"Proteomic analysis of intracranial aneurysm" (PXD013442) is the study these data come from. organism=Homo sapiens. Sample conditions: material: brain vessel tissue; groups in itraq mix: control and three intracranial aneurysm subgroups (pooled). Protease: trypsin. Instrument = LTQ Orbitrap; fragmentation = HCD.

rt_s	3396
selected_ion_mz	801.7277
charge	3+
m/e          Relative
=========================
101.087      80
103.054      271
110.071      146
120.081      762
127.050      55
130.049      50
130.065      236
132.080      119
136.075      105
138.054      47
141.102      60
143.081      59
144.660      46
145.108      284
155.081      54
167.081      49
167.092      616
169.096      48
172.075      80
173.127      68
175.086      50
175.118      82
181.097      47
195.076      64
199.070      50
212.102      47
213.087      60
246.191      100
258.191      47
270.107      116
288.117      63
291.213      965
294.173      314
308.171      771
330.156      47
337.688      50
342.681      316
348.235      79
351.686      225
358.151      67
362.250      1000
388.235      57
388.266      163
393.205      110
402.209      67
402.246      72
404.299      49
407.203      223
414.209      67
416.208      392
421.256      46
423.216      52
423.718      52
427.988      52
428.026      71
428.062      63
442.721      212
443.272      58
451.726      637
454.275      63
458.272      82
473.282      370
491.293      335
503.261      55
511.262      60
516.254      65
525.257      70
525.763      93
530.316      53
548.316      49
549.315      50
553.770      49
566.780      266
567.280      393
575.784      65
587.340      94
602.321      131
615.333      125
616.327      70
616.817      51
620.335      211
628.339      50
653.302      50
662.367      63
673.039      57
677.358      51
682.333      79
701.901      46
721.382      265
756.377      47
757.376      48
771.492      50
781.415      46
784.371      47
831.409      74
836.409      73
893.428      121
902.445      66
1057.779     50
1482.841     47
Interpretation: (itraq4)-LYH(cam)SEAFTVNFGDTEEAK(itraq4)
Confidence in the match: 90%
Also possible: none in contention
PTMs: an iTRAQ 4-plex tag on the N-terminus, carbamidomethylation on H3 and an iTRAQ 4-plex tag on K18 | Molecular formula: C102[13C]6H159N25[15N]2O35 | Calculated mass: 2402.1634 Da | Precursor error: -0.9 ppm | Explained intensity: 62% | From protein: Alpha-1-antitrypsin (SERPINA1, P01009) | Taxon: Homo sapiens | Observed mass: 2402.161 Da | Stretches of unproven order: V9-N10
Annotated peaks: 110.07 is H immonium; 120.08 is F immonium; 136.08 is Y immonium; 145.11 is whole tag; 258.19 is b1; 270.11 is int. SEA-H2O; 288.12 is int. SEA; 291.21 is y1; 308.17 is b3²⁺; 330.16 is int. YH(cam)-CO; 342.68 is b4-H2O²⁺; 351.69 is b4²⁺; 358.15 is int. YH(cam); 362.25 is y2; 407.20 is b5-H2O²⁺; 416.21 is b5²⁺; 421.26 is b2; 442.72 is b6-H2O²⁺; 451.73 is b6²⁺; 473.28 is y3-H2O; 491.29 is y3; 516.25 is b7-H2O²⁺; 525.26 is b7²⁺; 525.76 is b7²⁺ M+1; 566.78 is b8-H2O²⁺; 575.78 is b8²⁺; 587.34 is a3; 602.32 is y4-H2O; 615.33 is b3; 620.34 is y4; 682.33 is b10²⁺; 721.38 is y5; 831.41 is b5; 836.41 is y6; 893.43 is y7; 902.45 is b6